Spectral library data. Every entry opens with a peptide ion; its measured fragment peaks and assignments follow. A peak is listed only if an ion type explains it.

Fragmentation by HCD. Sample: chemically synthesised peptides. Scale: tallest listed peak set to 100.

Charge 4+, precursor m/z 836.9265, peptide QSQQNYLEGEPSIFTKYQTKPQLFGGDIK
129.102 3 y1-H2O
136.076 3 imm. Y
147.113 3 y1
187.071 3 internal EG
216.098 3 b2
243.134 2 internal LE
260.197 23 y2
327.130 4 b3-NH3
344.157 6 b3
455.188 4 b4-NH3
472.215 3 b4
487.770 4 y9^2
569.231 8 b5-NH3
586.259 4 b5
723.397 32 y19^3
731.312 3 b6-H2O
732.295 19 b6-NH3
747.902 3 y13^2
749.323 6 b6
785.419 20 y21^3
828.430 29 y22^3
832.424 41 prec-H2O^4
832.674 91 prec-NH3^4
832.924 100 prec-NH3^4+i
845.381 5 b7-NH3
866.127 24 y23^3
920.482 11 y24^3
936.008 7 y16^2
958.498 8 y25^3
958.830 15 y25^3+i
974.531 8 y9
1001.185 3 y26^3
1001.517 8 y26^3+i
1029.171 4 b27^3
1084.593 26 y19^2
1159.502 4 b10-H2O
1169.103 2 y21-NH3^2
1177.505 3 b10
1242.147 5 y22^2
1242.646 9 y22^2+i
Confidence in the match: 99%